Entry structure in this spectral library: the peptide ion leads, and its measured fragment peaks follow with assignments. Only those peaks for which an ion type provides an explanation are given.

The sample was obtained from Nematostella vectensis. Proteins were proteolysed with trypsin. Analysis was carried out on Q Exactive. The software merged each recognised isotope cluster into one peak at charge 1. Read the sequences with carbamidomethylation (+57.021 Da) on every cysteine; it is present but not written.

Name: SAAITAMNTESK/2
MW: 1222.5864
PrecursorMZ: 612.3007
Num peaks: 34
86.097 39 imm. L/I
87.056 2 imm. N
104.053 2 imm. M
129.102 15 y1-H2O
130.086 2 y1-NH3
131.082 31 a2
147.113 9 y1
157.133 24 int(AI-CO)
159.076 64 b2
185.129 9 int(AI)
187.144 8 int(IT-CO)
212.103 2 b3-H2O
215.139 7 int(IT)
216.098 2 int(NT)
230.113 100 b3
234.144 10 y2
268.166 2 int(AIT-H2O)
286.176 6 int(AIT)
315.201 11 a4
343.197 7 b4
363.186 3 y3
426.233 2 b5-H2O
464.234 5 y4
524.266 2 y10-H2O 2+
524.759 2 y10-NH3 2+
578.280 9 y5
603.286 3 p-H2O 2+
709.315 25 y6
780.353 40 y7
863.392 6 y8-H2O
864.384 3 y8-NH3
881.400 99 y8
994.489 17 y9
1065.529 11 y10
How sure: secure, 99%

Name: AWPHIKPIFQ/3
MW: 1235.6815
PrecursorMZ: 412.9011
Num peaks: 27
86.097 95 imm. L/I
101.072 7 imm. Q
110.072 22 imm. H
120.081 100 imm. F
130.050 50 y1-NH3
147.076 62 y1
159.092 17 imm. W
183.149 17 int(PI-CO)
207.125 10 int(PH-CO)
211.144 12 int(PI)
223.155 5 int(HI-CO)
230.129 54 a2
235.119 74 int(PH)
251.150 10 int(HI)
258.124 33 b2
277.118 10 y2-NH3
294.145 30 y2
348.203 12 int(PHI)
358.214 6 int(PIF)
476.297 6 int(PHIK)
486.306 6 int(KPIF)
504.282 18 y4
632.375 11 y5
686.435 13 int(PHIKPI)
745.459 17 y6
882.521 51 y7
979.572 31 y8
How sure: secure, 98%